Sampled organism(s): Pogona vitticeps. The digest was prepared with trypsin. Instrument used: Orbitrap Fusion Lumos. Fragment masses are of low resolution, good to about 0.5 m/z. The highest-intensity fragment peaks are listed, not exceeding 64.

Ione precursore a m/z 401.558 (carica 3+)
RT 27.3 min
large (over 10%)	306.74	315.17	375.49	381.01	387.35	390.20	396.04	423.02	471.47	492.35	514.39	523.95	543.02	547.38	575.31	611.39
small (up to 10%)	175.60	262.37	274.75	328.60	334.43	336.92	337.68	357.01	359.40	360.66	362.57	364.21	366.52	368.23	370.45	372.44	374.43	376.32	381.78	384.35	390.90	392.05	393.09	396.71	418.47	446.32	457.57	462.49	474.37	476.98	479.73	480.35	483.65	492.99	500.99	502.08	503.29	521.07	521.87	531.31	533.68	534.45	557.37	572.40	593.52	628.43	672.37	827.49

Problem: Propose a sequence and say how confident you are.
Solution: TTRSEPIRSR
Assignment confidence: near certain, 99%

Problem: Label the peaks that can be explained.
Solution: 531.31 [y4], 628.43 [y5], 315.17 [y5++], 423.02 [y7++], 446.32 [b4], 575.31 [b5], 672.37 [b6], 471.47 [b8++], 514.39 [y4-NH3], 611.39 [y5-NH3]

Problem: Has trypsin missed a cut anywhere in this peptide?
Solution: 2; cleavage was missed after R3 and R8.

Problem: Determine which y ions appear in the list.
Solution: y4, y5 and y7.

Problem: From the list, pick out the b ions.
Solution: b4, b5, b6 and b8.